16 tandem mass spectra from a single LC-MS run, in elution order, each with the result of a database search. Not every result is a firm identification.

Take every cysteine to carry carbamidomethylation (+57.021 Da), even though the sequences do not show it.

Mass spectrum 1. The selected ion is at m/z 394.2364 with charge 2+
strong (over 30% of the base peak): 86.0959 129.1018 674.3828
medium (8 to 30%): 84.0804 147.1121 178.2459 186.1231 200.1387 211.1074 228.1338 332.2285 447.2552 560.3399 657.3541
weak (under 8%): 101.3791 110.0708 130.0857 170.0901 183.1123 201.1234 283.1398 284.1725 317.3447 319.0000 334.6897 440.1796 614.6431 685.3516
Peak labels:
  84.0804 immonium K-NH3
  86.0959 immonium L/I
  129.1018 y1-H2O
  130.0857 y1-NH3
  147.1121 y1
  186.1231 int(GK)
  200.1387 a2
  211.1074 b2-NH3
  228.1338 b2
  332.2285 y3
  447.2552 y4
  560.3399 y5
  657.3541 y6-NH3
  674.3828 y6
Top candidate: INIDGKK - confident, 98%

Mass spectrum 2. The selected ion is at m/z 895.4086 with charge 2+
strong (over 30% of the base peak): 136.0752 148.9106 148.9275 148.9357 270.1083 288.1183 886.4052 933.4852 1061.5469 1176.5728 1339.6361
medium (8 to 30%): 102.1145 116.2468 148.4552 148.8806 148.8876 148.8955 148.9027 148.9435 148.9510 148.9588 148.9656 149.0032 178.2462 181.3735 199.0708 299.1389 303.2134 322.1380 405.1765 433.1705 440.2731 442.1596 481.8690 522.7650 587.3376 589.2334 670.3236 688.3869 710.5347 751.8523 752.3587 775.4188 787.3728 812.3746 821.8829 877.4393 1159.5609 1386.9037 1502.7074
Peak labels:
  136.0752 immonium Y
  199.0708 b2-H2O
  270.1083 b3-H2O
  288.1183 b3
  303.2134 y2
  322.1380 int(SAY)
  433.1705 b4-H2O
  440.2731 y3
  442.1596 int(YYD)
  522.7650 y9-NH3++
  587.3376 y4
  670.3236 y11++
  688.3869 y5
  751.8523 y12++
  752.3587 y12++ isotope
  775.4188 y6
  787.3728 y13++
  821.8829 y14-H2O++
  886.4052 precursor-H2O++
  933.4852 y8
  1061.5469 y9
  1176.5728 y10
  1339.6361 y11
  1502.7074 y12
Top candidate: ESAYYDQGTSTFHRK - confident, 99%

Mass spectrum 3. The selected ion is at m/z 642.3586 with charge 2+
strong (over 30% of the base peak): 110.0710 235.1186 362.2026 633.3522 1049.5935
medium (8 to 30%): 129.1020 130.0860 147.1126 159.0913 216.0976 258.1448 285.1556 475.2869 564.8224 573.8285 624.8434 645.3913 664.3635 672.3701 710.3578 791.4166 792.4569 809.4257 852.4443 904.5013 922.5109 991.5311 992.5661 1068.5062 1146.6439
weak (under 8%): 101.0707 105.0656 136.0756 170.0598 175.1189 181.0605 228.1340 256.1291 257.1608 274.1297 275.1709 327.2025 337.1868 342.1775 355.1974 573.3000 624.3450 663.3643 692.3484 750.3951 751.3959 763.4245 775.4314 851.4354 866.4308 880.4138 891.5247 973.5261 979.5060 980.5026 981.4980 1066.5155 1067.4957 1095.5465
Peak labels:
  101.0707 immonium Q
  110.0710 immonium H
  129.1020 y1-H2O
  130.0860 y1-NH3
  147.1126 y1
  216.0976 int(SQ)
  235.1186 b2
  256.1291 int(PGT)
  257.1608 y2-H2O
  258.1448 y2-NH3
  274.1297 b3-H2O
  275.1709 y2
  355.1974 int(PGTV)
  362.2026 y3
  475.2869 y4
  564.8224 y11-H2O++
  573.3000 int(PGTVFA)
  573.8285 y11++
  633.3522 precursor-H2O++
  645.3913 y6
  692.3484 b7-H2O
  710.3578 b7
  775.4314 y7-NH3
  791.4166 b8-H2O
  792.4569 y7
  809.4257 b8
  891.5247 y8
  904.5013 b9-H2O
  922.5109 b9
  991.5311 b10-H2O
  992.5661 y9
  1049.5935 y10
  1146.6439 y11
Top candidate: HPGTVFAVISQK - confident, 99%

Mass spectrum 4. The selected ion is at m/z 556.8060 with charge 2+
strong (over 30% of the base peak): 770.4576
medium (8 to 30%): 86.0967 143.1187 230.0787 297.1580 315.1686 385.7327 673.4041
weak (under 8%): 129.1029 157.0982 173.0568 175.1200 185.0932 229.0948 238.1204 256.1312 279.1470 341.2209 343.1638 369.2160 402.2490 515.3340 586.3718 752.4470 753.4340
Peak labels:
  86.0967 immonium L/I
  157.0982 int(PS-CO)
  173.0568 b2
  175.1200 y1
  185.0932 int(PS)
  230.0787 b3
  238.1204 int(PSA-H2O)
  256.1312 int(PSA)
  315.1686 a4
  341.2209 int(IIN)
  343.1638 b4
  369.2160 int(IPSA)
  385.7327 y7++
  402.2490 y3
  515.3340 y4
  586.3718 y5
  673.4041 y6
  752.4470 y7-H2O
  753.4340 y7-NH3
  770.4576 y7
Top candidate: GDGIPSAIINR - confident, 99%

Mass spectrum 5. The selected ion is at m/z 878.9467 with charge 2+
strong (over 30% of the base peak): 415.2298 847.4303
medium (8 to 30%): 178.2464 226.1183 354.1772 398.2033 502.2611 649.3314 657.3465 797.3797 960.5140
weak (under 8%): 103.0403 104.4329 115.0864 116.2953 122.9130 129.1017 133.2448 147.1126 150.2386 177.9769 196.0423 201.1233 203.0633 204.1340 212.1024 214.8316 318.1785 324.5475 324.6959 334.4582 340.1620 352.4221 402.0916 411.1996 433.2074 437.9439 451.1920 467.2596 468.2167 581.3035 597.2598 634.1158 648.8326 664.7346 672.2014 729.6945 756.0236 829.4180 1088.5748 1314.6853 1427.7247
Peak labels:
  129.1017 y1-H2O
  147.1126 y1
  201.1233 b2
  204.1340 y2
  212.1024 int(PN)
  226.1183 int(PQ)
  318.1785 y3
  340.1620 int(GGPQ)
  354.1772 int(PQQ)
  398.2033 y4-NH3
  411.1996 int(GPQQ)
  415.2298 y4
  433.2074 int(PTFS)
  467.2596 int(PQQI)
  502.2611 y5
  648.8326 y12-NH3++
  649.3314 y6
  657.3465 y12++
  797.3797 b8
  829.4180 y8-H2O
  847.4303 y8
  960.5140 y9
  1088.5748 y10
  1427.7247 y14
Top candidate: LSEGGPQQIPTFSPNGK - confident, 99%

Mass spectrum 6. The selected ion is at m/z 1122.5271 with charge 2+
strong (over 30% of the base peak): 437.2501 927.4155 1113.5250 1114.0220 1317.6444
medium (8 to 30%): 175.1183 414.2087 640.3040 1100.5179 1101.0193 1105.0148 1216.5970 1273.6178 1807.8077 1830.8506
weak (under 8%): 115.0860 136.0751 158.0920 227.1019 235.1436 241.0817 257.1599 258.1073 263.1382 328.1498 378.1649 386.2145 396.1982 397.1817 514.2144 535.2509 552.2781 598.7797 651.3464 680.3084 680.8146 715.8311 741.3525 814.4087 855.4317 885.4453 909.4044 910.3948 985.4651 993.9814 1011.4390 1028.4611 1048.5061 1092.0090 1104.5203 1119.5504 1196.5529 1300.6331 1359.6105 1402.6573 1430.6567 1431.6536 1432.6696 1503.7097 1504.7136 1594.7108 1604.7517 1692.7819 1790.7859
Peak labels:
  136.0751 immonium Y
  158.0920 y1-NH3
  175.1183 y1
  227.1019 int(PE)
  235.1436 int(YV-CO)
  241.0817 b2-NH3
  257.1599 y2-NH3
  258.1073 b2
  263.1382 int(YV)
  328.1498 int(PET)
  378.1649 int(YVD)
  386.2145 a3
  396.1982 b3-H2O
  397.1817 b3-NH3
  414.2087 b3
  437.2501 y3
  514.2144 int(PETAD)
  535.2509 y4-NH3
  552.2781 y4
  598.7797 b11++
  640.3040 b5
  651.3464 y5
  680.3084 b12++
  680.8146 b12++ isotope
  715.8311 b13++
  741.3525 b6
  814.4087 y6
  885.4453 y7
  909.4044 b8-H2O
  910.3948 b8-NH3
  927.4155 b8
  985.4651 y17-NH3++
  993.9814 y17++
  1011.4390 b9-NH3
  1028.4611 b9
  1048.5061 y8
  1113.5250 precursor-H2O++
  1114.0220 precursor-NH3++
  1119.5504 y9
  1196.5529 b11
  1216.5970 y10
  1317.6444 y11
  1359.6105 b12
  1402.6573 a13
  1430.6567 b13
  1431.6536 b13 isotope
  1432.6696 y12
  1503.7097 y13
  1504.7136 y13 isotope
  1604.7517 y14
  1692.7819 b15
  1790.7859 b16-NH3
  1807.8077 b16
  1830.8506 y16
Top candidate: QERPETADTPAYAYVDYVR - confident, 99%

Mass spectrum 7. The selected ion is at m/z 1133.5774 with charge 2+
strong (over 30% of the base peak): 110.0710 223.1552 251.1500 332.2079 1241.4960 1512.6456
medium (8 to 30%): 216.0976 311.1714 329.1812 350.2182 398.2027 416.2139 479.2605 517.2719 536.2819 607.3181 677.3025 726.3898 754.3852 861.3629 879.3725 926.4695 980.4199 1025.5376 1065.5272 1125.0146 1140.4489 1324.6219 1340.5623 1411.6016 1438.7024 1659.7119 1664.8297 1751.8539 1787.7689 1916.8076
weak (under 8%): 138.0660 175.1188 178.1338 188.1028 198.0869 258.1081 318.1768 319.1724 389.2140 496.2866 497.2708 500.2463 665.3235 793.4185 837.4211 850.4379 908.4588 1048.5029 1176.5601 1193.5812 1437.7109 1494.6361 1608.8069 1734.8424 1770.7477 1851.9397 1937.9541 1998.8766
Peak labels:
  188.1028 a2
  198.0869 b2-H2O
  216.0976 b2
  311.1714 b3-H2O
  318.1768 y3
  329.1812 b3
  389.2140 y4
  398.2027 b4-H2O
  416.2139 b4
  497.2708 b5-H2O
  536.2819 y5
  665.3235 y6
  793.4185 y7
  850.4379 y8
  1048.5029 y10-NH3
  1065.5272 y10
  1176.5601 y11-NH3
  1193.5812 y11
  1324.6219 y12
  1437.7109 y13
  1438.7024 y13 isotope
  1664.8297 y16
  1734.8424 y17-NH3
  1751.8539 y17
  1937.9541 y19
Top candidate: NTLSVSGGLLMQTNGKEFANGK - confident, 99%

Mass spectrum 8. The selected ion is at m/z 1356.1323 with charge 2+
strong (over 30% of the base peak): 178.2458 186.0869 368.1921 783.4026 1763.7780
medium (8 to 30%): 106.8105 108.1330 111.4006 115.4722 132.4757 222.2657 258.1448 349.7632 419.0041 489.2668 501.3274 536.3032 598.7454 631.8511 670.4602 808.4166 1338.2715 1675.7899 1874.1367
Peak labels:
  186.0869 b2
  258.1448 y2-H2O
  368.1921 b4-H2O
  489.2668 y4
  783.4026 y6
  1675.7899 y13
Top candidate: GQLSLGTEYSNSQRDEYFFNVEK - tentative, 60%

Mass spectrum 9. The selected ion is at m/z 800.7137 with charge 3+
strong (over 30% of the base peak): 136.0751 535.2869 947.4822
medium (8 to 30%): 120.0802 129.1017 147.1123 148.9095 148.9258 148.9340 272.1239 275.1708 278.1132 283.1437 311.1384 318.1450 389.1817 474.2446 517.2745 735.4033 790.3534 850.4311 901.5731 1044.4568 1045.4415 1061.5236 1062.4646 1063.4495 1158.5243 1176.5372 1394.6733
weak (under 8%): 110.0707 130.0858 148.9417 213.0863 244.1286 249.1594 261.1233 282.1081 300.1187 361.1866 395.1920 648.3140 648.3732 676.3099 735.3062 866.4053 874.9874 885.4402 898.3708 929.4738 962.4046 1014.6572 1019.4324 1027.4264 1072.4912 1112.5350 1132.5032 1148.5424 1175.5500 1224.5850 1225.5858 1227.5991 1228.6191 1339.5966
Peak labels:
  120.0802 immonium F
  129.1017 y1-H2O
  130.0858 y1-NH3
  147.1123 y1
  244.1286 a3
  272.1239 b3
  275.1708 y3
  866.4053 y7
  1394.6733 y12
Top candidate: DGVVNM[+15.9949]GGFIATNNKEWFEGAK - tentative, 60%

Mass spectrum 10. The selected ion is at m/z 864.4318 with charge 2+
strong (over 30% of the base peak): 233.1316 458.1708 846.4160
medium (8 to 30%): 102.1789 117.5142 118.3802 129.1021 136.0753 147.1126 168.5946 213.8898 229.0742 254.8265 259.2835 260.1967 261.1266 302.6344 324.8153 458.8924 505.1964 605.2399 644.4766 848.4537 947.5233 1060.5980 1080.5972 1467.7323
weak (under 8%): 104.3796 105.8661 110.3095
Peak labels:
  129.1021 y1-H2O
  136.0753 immonium Y
  147.1126 y1
  233.1316 a2
  261.1266 b2
  505.1964 b4
  848.4537 y7
  947.5233 y8
  1060.5980 y9
  1467.7323 y12
Top candidate: M[+15.9949]LDEYLVMLEEAKK - fairly confident, 90%

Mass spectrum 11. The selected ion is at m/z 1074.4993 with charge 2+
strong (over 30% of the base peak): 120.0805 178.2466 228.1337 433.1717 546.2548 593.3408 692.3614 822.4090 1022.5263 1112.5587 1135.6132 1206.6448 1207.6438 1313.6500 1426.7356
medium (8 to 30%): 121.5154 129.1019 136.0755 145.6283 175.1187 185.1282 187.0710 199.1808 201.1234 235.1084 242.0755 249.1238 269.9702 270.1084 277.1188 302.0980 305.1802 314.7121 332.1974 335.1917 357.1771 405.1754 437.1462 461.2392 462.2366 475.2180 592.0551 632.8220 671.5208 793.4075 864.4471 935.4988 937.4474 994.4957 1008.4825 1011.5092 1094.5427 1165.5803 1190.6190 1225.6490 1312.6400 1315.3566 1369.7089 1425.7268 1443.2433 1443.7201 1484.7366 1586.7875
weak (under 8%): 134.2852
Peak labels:
  120.0805 immonium F
  136.0755 immonium Y
  175.1187 y1
  187.0710 b2
  302.0980 b3
  593.3408 y5
  822.4090 y8
  935.4988 y9
  1022.5263 y10
  1135.6132 y11
  1206.6448 y12
  1207.6438 y12 isotope
  1369.7089 y13
  1484.7366 y14
Top candidate: GEDFNTDYAISLGGDGTFLR - confident, 99%
Another precursor seems to contribute: LNEYADSMITFATPGDYIK (2+), giving b2 228.1337, b3 357.1771, y6 692.3614, y7 793.4075, y8 864.4471, y9 1011.5092, y10 1112.5587, y11 1225.6490, y13 1443.7201

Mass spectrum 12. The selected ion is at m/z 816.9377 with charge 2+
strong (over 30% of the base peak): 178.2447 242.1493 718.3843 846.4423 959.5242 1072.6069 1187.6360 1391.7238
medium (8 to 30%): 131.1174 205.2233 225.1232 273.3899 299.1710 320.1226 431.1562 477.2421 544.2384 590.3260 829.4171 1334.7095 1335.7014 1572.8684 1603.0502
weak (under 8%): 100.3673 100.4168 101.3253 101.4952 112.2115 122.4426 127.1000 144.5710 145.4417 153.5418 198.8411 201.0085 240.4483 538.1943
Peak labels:
  225.1232 b2-NH3
  242.1493 b2
  299.1710 b3
  320.1226 int(GFD)
  477.2421 y4
  544.2384 b5-NH3
  590.3260 y5
  718.3843 y6
  829.4171 y7-NH3
  846.4423 y7
  959.5242 y8
  1072.6069 y9
  1187.6360 y10
  1334.7095 y11
  1335.7014 y11 isotope
  1391.7238 y12
Top candidate: LQGFDLLQQLSNTR - confident, 99%

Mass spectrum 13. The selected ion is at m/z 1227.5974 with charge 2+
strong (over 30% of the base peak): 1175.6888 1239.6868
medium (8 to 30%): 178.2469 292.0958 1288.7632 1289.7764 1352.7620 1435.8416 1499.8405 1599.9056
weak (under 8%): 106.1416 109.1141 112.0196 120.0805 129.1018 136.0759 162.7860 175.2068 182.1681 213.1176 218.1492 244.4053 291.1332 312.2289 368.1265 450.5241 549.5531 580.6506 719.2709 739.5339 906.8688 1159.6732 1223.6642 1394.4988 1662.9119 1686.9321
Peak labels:
  120.0805 immonium F
  136.0759 immonium Y
  292.0958 b3
  368.1265 int(M[+15.9949]GY)
  1175.6888 y12-CH4SO
  1239.6868 y12
  1352.7620 y13
  1435.8416 y14-CH4SO
  1499.8405 y14
  1662.9119 y15
Top candidate: SM[+15.9949]GYSYSYFIPGPIGVNLGM[+15.9949]LR - tentative, 60%

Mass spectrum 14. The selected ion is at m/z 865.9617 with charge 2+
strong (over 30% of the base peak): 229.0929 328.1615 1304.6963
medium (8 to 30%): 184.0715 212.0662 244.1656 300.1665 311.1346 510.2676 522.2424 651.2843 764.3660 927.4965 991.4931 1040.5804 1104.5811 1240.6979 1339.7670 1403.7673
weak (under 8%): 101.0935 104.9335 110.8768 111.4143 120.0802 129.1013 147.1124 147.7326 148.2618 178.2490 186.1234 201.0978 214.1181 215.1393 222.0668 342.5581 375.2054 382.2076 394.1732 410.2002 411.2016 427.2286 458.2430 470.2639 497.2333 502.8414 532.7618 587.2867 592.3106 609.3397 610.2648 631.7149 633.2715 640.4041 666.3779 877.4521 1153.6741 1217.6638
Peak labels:
  129.1013 y1-H2O
  147.1124 y1
  186.1234 int(NV-CO)
  201.0978 a2
  212.0662 b2-NH3
  214.1181 int(NV)
  229.0929 b2
  244.1656 y2
  300.1665 a3
  311.1346 b3-NH3
  328.1615 b3
  375.2054 y3
  410.2002 b4-NH3
  427.2286 b4
  458.2430 y4-CH4SO
  470.2639 int(NLLE)
  497.2333 b5-NH3
  522.2424 y4
  587.2867 y5-CH4SO
  609.3397 y10++
  633.2715 y5-H2O
  651.2843 y5
  764.3660 y6
  877.4521 y7
  927.4965 y8-CH4SO
  991.4931 y8
  1040.5804 y9-CH4SO
  1104.5811 y9
  1217.6638 y10
  1240.6979 y11-CH4SO
  1304.6963 y11
  1339.7670 y12-CH4SO
  1403.7673 y12
Top candidate: NNVVSLINLLEM[+15.9949]MPK - fairly confident, 95%

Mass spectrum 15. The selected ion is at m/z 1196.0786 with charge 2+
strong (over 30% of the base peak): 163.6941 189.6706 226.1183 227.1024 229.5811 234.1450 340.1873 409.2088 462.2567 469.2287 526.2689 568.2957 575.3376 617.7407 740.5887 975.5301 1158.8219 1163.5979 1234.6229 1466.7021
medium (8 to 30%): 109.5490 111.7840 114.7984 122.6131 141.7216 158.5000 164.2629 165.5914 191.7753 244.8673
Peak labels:
  234.1450 y2
  340.1873 int(PEL)
  462.2567 y4
  469.2287 int(PELE)
  568.2957 int(PELEV)
  575.3376 y5
  975.5301 y9
  1163.5979 y11
  1234.6229 y12
Top candidate: MNPELEVLACAGMGLTELDLSK - fairly confident, 90%

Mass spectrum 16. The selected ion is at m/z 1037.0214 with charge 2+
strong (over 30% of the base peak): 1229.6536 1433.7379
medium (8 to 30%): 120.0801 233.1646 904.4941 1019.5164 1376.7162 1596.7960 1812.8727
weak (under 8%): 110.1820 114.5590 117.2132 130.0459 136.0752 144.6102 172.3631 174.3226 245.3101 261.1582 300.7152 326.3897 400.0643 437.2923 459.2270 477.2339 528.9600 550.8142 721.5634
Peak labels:
  120.0801 immonium F
  136.0752 immonium Y
  233.1646 a2
  261.1582 b2
  459.2270 b4-H2O
  477.2339 b4
  904.4941 y7
  1019.5164 y8
  1229.6536 y10
  1376.7162 y11
  1433.7379 y12
  1596.7960 y13
  1812.8727 y15
Top candidate: LFDTYGFPLDLTELICR - fairly confident, 90%

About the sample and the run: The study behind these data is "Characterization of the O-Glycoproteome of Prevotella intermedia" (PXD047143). The sample is from Prevotella intermedia ATCC 25611 = DSM 20706. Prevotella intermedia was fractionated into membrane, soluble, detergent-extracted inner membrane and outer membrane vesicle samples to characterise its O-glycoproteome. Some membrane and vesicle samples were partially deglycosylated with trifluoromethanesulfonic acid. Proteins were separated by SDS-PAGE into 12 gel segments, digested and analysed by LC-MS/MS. Sample details: strain: ATCC 25611. enzyme=trypsin. Data were collected on Orbitrap Fusion Lumos.